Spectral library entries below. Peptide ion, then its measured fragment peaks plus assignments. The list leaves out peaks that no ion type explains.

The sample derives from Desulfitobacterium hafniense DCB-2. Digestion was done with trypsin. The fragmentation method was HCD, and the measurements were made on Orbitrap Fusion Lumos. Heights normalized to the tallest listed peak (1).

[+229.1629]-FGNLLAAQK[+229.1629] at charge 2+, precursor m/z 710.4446
> mz[101.072]=0.014 imm(Q)
> mz[120.082]=0.074 imm(F)
> mz[172.073]=0.018 GN internal
> mz[230.172]=1.000 cleaved tag
> mz[285.158]=0.030 GNL internal
> mz[349.246]=0.112 a1
> mz[376.279]=0.346 y1
> mz[377.242]=0.141 b1
> mz[406.268]=0.014 a2
> mz[416.253]=0.142 b2-H2O
> mz[434.264]=0.099 b2
> mz[486.328]=0.046 y2-H2O
> mz[487.312]=0.136 y2-NH3
> mz[504.338]=0.341 y2
> mz[520.312]=0.115 a3
> mz[548.307]=0.414 b3
> mz[575.376]=0.229 y3
> mz[633.397]=0.263 a4
> mz[643.382]=0.288 b4-H2O
> mz[646.414]=0.289 y4
> mz[661.392]=0.370 b4
> mz[701.443]=0.032 precursor-H2O 2+
> mz[701.932]=0.072 precursor-NH3 2+
> mz[746.482]=0.087 a5
> mz[757.451]=0.016 b5-NH3
> mz[759.498]=0.182 y5
> mz[774.477]=0.368 b5
> mz[817.520]=0.032 a6
> mz[845.515]=0.306 b6
> mz[872.583]=0.071 y6
> mz[888.556]=0.021 a7
> mz[916.552]=0.152 b7
> mz[986.627]=0.031 y7
> mz[1016.619]=0.019 a8
> mz[1043.649]=0.121 y8
> mz[1044.614]=0.070 b8
Reliability: confident

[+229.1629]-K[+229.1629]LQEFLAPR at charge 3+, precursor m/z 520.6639
> mz[112.088]=0.056 imm(R-NH3)
> mz[120.082]=0.163 imm(F)
> mz[157.110]=0.031 y1-H2O
> mz[158.094]=0.146 y1-NH3
> mz[175.120]=0.391 y1
> mz[230.172]=0.516 cleaved tag
> mz[242.152]=0.049 LQ internal
> mz[255.147]=0.737 y2-NH3
> mz[258.110]=0.031 QE internal
> mz[272.174]=0.246 y2
> mz[277.120]=0.043 EF internal
> mz[294.220]=0.258 b1 2+
> mz[326.185]=0.143 y3-NH3
> mz[343.212]=0.171 y3
> mz[350.763]=0.139 b2 2+
> mz[371.196]=0.034 LQE internal
> mz[405.180]=0.033 QEF internal
> mz[414.792]=0.351 b3 2+
> mz[456.296]=0.175 y4
> mz[479.314]=0.958 b4 2+
> mz[514.993]=0.115 precursor-NH3 3+
> mz[515.324]=0.169 precursor-NH3 3+ M+1
> mz[544.337]=0.032 b5-NH3 2+
> mz[552.849]=1.000 b5 2+
> mz[587.433]=0.078 b1
> mz[603.366]=0.396 y5
> mz[609.392]=0.582 b6 2+
> mz[609.893]=0.602 b6 2+ M+1
> mz[644.910]=0.287 b7 2+
> mz[645.412]=0.348 b7 2+ M+1
> mz[714.399]=0.031 y6-H2O
> mz[732.409]=0.250 y6
> mz[843.444]=0.068 y7-NH3
> mz[860.469]=0.222 y7
> mz[957.621]=0.070 b4
> mz[973.554]=0.318 y8
> mz[1104.690]=0.078 b5
Reliability: confident

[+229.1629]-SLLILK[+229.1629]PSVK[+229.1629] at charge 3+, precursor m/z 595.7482
> mz[199.182]=0.028 LL-CO internal
> mz[227.177]=0.039 LL internal
> mz[230.172]=0.817 cleaved tag
> mz[289.209]=0.080 a1
> mz[317.204]=0.211 b1
> mz[340.262]=0.016 LLI internal
> mz[376.278]=0.228 y1
> mz[402.294]=0.099 a2
> mz[412.279]=0.028 b2-H2O
> mz[430.289]=0.314 b2
> mz[471.353]=0.041 LK[+229.1629] internal
> mz[475.348]=0.089 y2
> mz[508.851]=0.080 y5 2+
> mz[515.379]=0.069 a3
> mz[543.374]=0.496 b3
> mz[562.380]=0.103 y3
> mz[563.906]=0.216 b6 2+
> mz[564.407]=0.246 b6 2+ M+1
> mz[565.393]=0.060 y6 2+
> mz[565.895]=0.079 y6 2+ M+1
> mz[584.437]=0.036 ILK[+229.1629] internal
> mz[621.936]=0.069 y7 2+
> mz[628.464]=0.045 a4
> mz[641.423]=0.041 y4-H2O
> mz[655.950]=0.031 b8 2+
> mz[656.458]=0.415 b4
> mz[659.434]=1.000 y4
> mz[678.478]=0.058 y8 2+
> mz[678.980]=0.086 y8 2+ M+1
> mz[697.523]=0.032 LILK[+229.1629] internal
> mz[705.484]=0.018 b9 2+
> mz[735.021]=0.022 y9 2+
> mz[741.549]=0.016 a5
> mz[769.544]=0.223 b5
> mz[1016.694]=0.072 y5
> mz[1126.802]=0.022 b6
> mz[1129.779]=0.050 y6
> mz[1242.862]=0.020 y7
> mz[1243.866]=0.020 y7 M+1
Reliability: confident